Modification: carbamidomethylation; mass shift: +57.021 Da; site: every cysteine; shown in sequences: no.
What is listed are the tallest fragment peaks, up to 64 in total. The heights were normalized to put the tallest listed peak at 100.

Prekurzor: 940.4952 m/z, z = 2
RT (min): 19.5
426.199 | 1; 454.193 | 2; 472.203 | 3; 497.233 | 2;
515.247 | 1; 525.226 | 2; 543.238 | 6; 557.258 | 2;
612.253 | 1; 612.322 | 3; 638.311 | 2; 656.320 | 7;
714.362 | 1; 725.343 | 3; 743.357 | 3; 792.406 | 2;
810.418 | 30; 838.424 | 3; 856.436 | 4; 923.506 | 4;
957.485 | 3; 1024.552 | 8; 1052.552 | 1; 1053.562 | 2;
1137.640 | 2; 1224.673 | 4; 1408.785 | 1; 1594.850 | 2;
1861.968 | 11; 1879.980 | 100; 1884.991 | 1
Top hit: EGVADALSLTIPTGSGVHR, probability 0.99
Mods: none
Formula: C80H134N24O28
Intensity explained: 90%
Cleavages seen: 9 of 18
Measured neutral mass: 1878.976 Da
Identified fragments:
454.193: b5-H2O
472.203: b5
515.247: a6
525.226: b6-H2O
543.238: b6
612.322: y6
638.311: b7-H2O
656.320: b7
725.343: b8-H2O
743.357: b8
792.406: y8-H2O
810.418: y8
838.424: b9-H2O
856.436: b9
923.506: y9
957.485: b10
1024.552: y10
1052.552: b11-H2O
1137.640: y11
1224.673: y12
1408.785: y14
1594.850: y16
1879.980: parent

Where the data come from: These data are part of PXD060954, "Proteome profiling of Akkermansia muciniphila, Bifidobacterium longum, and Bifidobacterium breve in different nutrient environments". Biological source: Akkermansia muciniphila ATCC BAA-835. Sample conditions: strain: ATCC BAA-835; treatment: monoculture; medium: BHI base medium; material: cell pellet; time: 24 h. The proteins underwent trypsin digestion. Measurements were performed with timsTOF Pro as the instrument.